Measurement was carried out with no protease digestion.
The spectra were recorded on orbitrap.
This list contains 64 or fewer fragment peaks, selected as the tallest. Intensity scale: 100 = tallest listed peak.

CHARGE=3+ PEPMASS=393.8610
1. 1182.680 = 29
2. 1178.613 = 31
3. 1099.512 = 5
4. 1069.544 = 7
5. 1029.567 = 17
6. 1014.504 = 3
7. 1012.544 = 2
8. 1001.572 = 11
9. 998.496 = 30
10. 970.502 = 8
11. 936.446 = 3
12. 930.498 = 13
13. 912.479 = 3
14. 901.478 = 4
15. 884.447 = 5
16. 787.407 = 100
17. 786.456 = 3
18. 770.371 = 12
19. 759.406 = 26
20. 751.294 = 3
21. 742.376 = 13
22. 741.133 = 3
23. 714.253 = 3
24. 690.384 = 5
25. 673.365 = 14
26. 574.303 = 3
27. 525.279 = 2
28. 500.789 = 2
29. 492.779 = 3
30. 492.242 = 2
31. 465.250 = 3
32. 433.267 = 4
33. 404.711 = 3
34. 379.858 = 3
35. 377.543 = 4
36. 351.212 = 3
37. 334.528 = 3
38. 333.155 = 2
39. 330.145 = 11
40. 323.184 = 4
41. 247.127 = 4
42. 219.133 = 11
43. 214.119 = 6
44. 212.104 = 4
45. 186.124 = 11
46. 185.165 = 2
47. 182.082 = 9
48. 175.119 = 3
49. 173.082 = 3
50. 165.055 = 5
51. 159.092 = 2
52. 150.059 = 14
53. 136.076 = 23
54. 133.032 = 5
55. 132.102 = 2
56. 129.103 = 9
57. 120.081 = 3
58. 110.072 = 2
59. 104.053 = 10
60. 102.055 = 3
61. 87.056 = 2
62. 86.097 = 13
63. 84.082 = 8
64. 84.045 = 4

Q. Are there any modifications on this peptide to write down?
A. Modifications to report: none.

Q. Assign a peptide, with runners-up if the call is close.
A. RRMTQNPNY
How sure: 95%

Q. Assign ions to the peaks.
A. 84.045 imm(Q-NH3) | 87.056 imm(N) | 104.053 imm(M) | 136.076 imm(Y) | 182.082 y1 | 214.119 b3-NH3 2+ | 673.365 b5 | 759.406 a6 | 770.371 b6-NH3 | 787.407 b6 | 884.447 b7 | 970.502 a8 | 998.496 b8

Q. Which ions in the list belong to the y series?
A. y1.

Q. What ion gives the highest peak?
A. m/z 787.407, ion b6, the first 6 residues (RRMTQN), charge 1+.

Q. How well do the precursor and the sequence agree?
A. Since the calculated m/z is 393.8611, the error works out to -0.3 ppm.

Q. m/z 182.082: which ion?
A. m/z 182.082 is identified as y1, representing the last residue (Y), charge 1+.